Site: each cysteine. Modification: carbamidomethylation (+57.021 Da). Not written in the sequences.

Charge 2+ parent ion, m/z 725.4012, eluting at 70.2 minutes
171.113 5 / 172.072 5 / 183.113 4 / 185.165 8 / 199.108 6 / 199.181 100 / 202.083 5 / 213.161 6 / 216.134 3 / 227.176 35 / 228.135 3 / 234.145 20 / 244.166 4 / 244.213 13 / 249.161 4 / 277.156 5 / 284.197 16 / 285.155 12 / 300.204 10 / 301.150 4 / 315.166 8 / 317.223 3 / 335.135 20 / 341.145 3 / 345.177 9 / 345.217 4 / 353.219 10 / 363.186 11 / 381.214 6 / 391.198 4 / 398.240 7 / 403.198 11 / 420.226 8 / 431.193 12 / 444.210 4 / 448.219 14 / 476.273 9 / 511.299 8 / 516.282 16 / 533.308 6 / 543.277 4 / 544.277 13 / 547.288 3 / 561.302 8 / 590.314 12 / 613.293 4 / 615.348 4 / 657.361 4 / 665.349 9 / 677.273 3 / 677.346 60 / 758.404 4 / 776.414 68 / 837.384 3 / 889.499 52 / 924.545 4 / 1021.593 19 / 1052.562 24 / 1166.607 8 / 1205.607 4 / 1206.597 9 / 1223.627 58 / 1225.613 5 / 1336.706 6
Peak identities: 199.181 [a2]; 776.414 [y7]; 677.346 [y6]; 1223.627 [y11]; 889.499 [y8]; 227.176 [b2]; 1052.562 [y9]; 335.135 [GNY internal]; 234.145 [y2]; 284.197 [b3]; 448.219 [LGNY internal]; 544.277 [b5-NH3]; 285.155 [LGN internal]; 590.314 [y5]; 363.186 [y3]; 476.273 [y4]; 1206.597 [y11-NH3]; 345.177 [y3-H2O]; 1166.607 [y10]; 561.302 [b5]; 185.165 [LV-CO internal]; 315.166 [SNL internal]; 398.240 [b4]; 533.308 [a5]; 381.214 [b4-NH3]; 1336.706 [y12]; 213.161 [LV internal]; 171.113 [LG internal]; 277.156 [YL internal]; 172.072 [GN internal]; 202.083 [SN internal]; 1205.607 [y11-H2O]; 758.404 [y7-H2O]; 391.198 [NYL internal]; 444.210 [SNLE internal]; 657.361 [b6-NH3]; 249.161 [YL-CO internal]; 301.150 [VSN internal]; 228.135 [NL internal]; 216.134 [y2-H2O]
Top hit: LLGNYLVSNLESK
How sure: secure, 99%
Modifications: none
Theoretical neutral mass: 1448.7875 Da
Share of listed intensity explained: 79%
Backbone bonds with an ion: 11 of 12
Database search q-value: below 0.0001
From protein: GTPase-activator protein for Ras family GTPase (EHI_017630, C4M3G8)
Precursor neutral mass: 1448.788 Da
Order not fixed by the main ion series: S12-K13

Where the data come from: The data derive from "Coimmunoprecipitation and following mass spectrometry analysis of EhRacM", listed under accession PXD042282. Sample origin: Entamoeba histolytica HM-1:IMSS. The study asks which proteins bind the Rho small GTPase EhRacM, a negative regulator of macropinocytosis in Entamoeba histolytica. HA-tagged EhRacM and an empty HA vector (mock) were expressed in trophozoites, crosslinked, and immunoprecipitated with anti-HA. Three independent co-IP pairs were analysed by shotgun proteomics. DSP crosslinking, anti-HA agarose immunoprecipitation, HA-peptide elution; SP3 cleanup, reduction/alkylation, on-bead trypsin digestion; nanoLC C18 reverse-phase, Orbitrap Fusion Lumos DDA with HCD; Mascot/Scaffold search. Sample conditions: strain: HM-1:IMSS; material: trophozoites; genotype: HA-EhRacM overexpression; treatment: DSP crosslinking; medium: BIS medium; extract: anti-HA co-immunoprecipitation eluate. Enzyme: trypsin. Data were collected on Orbitrap Fusion Lumos.